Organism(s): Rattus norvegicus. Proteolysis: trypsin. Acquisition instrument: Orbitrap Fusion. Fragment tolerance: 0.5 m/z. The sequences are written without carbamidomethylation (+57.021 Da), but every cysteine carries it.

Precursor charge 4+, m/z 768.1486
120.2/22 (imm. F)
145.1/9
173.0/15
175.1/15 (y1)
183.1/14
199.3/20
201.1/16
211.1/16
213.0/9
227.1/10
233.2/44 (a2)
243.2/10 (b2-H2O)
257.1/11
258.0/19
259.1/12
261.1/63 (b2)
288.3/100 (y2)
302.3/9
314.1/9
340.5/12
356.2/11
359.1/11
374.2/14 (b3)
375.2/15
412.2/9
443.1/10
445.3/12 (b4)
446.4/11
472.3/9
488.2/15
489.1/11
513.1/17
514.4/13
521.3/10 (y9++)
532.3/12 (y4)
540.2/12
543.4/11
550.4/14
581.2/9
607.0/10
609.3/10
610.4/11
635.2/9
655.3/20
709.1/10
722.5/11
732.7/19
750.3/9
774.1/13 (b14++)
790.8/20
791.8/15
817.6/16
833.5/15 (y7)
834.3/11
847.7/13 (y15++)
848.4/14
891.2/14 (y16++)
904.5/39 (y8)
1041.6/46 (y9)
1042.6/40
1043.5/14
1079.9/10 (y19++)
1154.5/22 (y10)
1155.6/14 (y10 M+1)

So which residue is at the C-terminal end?
Arginine, symbol R.

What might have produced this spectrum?
LFLAPLPCTEFSLGQQLLHATAEEDLR
Conf.: 99%

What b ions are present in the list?
b2, b3, b4 and b14.

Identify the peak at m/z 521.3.
m/z 521.3 = y9++; the last 9 residues (HATAEEDLR), charge 2+.